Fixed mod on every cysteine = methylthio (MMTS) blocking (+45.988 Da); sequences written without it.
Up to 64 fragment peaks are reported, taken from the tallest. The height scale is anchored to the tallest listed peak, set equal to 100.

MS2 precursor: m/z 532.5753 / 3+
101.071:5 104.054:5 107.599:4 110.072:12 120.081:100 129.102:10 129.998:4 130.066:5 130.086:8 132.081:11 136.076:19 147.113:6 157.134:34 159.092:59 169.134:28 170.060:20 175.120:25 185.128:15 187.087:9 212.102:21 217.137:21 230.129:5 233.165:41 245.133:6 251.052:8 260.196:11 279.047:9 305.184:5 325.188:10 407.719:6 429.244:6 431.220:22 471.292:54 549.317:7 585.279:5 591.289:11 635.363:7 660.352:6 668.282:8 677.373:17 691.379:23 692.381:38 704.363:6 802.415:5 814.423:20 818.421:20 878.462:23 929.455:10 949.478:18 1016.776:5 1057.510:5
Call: FICEQDHQNFLR 0.99
PTMs: only the fixed ones; Chemical formula: C69H102N20O20S2; Mass error: +1.3 ppm; Intensity explained: 32%; Backbone bonds with an ion: 7 of 11; Organism: Homo sapiens; Precursor neutral mass: 1594.704 Da
Interpreted peaks: y1 at 175.120, y4 at 549.317, y5 at 677.373, y6 at 814.423, y6++ at 407.719, y7 at 929.455, y8 at 1057.510, y10++ at 668.282, y5-NH3 at 660.352, y9-NH3++ at 585.279, a2 at 233.165, imm(Q) at 101.071, imm(H) at 110.072, imm(F) at 120.081

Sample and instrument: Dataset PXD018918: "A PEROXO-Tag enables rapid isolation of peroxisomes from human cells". organism=Homo sapiens. Experimental condition: strain: HEK293T; material: whole-cell lysate; extract: none (whole-cell digest); pool: Control-PEROXO and HA-PEROXO cells combined, high pH fractionated. The proteins were cleaved with trypsin. The data come from Q Exactive HF-X.